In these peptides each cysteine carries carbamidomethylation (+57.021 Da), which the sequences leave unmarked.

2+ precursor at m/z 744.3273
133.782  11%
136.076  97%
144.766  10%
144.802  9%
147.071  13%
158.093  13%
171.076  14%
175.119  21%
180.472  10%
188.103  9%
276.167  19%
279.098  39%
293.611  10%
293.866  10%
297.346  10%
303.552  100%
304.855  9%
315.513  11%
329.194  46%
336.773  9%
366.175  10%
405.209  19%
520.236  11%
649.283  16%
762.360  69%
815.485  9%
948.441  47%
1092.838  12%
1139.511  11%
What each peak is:
  175.12 y1+
  276.17 y2+
  405.21 y3+
  520.24 y4+
  649.28 y5+
  762.36 y6+
  948.44 y7+
  279.10 b2+
  158.09 y1-NH3+
  136.08 immonium Y
Proposed sequence: YDNFWLEDETR
Confidence: 99%
Next best: n/a
Mods: none
Monoisotopic mass: 1486.6365 Da
Mass error: +2.4 ppm
Intensity explained: 52%
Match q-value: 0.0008
Protein: Angiopoietin like 5 (ANGPTL5, F6TIT9)
Position in protein: 259-269
Protein's organism: Equus caballus
Termini: one end was not made by the enzyme
Residues whose order the peaks leave open: Y1-D2, N3-F4

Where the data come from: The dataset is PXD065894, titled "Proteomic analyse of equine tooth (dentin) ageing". In terms of species, the sample is from Equus caballus. Sample conditions: material: dentin. Proteins were proteolysed with trypsin. Data acquired on Q Exactive HF.